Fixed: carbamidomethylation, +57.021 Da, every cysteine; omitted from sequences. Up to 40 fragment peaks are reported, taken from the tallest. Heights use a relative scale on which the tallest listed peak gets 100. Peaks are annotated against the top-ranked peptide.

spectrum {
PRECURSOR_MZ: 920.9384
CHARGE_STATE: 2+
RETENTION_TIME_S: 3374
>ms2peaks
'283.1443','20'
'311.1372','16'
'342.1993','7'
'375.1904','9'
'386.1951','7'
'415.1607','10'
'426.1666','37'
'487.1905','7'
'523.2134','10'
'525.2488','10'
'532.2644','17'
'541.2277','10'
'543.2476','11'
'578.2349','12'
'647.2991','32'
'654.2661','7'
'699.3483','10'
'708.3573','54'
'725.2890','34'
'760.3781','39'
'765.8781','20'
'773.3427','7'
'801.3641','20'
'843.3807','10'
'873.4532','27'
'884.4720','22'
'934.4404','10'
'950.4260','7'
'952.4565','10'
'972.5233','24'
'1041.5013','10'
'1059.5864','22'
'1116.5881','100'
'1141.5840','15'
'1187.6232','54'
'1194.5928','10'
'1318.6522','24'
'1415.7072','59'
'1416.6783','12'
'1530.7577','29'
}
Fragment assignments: y5 = 532.2644 | y6 = 647.2991 | y7 = 760.3781 | y8 = 873.4532 | y9 = 972.5233 | y10 = 1059.5864 | y11 = 1116.5881 | y12 = 1187.6232 | y13 = 1318.6522 | y14 = 1415.7072 | y14^2+ = 708.3573 | y15 = 1530.7577 | y15^2+ = 765.8781 | b2 = 311.1372 | b3 = 426.1666 | b4 = 523.2134 | b5 = 654.2661 | b6 = 725.2890 | b11 = 1194.5928 | y14-18^2+ = 699.3483 | b9-18 = 950.4260 | a2 = 283.1443 | internal LLD = 342.1993 | internal DPMA = 415.1607
Peptide: FYDPMAGSVLLDGQEAK 99%
Modifications: none | Precursor error: -4.9 ppm | Share of listed intensity explained: 79% | Bonds covered: 11 of 16 | Precursor neutral mass: 1839.862 Da | Order taken from the database: F1-Y2, G13-K17

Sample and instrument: The peptides come from proteins digested with trypsin.